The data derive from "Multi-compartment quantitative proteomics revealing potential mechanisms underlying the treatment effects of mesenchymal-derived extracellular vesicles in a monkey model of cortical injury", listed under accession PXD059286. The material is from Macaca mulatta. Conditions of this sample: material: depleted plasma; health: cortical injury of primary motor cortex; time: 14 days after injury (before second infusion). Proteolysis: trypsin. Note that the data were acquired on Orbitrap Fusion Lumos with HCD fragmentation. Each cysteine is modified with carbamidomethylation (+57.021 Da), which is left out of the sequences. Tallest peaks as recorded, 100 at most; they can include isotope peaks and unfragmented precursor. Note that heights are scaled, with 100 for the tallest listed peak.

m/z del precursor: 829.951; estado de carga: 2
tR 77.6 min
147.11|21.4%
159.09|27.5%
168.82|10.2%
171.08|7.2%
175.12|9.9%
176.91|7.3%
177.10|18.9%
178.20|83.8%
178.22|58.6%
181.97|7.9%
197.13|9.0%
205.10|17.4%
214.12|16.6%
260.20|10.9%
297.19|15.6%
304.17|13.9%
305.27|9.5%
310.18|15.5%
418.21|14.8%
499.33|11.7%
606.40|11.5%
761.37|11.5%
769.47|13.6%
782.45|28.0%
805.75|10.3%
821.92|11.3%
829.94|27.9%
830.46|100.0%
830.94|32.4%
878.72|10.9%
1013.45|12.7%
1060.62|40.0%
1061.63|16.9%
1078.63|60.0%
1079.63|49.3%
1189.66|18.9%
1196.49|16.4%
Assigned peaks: 147.11 y1, 177.10 a2, 205.10 b2, 297.19 internal PAK, 304.17 b3, 310.18 y2, 418.21 b4, 606.40 internal PAKPVL, 782.45 y6, 1078.63 y9, 1079.63 y9+i
ID: GFVNYPAKPVLYYK
Conf.: 0.99
Calculated monoisotopic mass: 1657.8868 Da | Matched intensity: 31% | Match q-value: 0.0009 | Stretches of unproven order: G1-F2, P6-K8, P9-Y12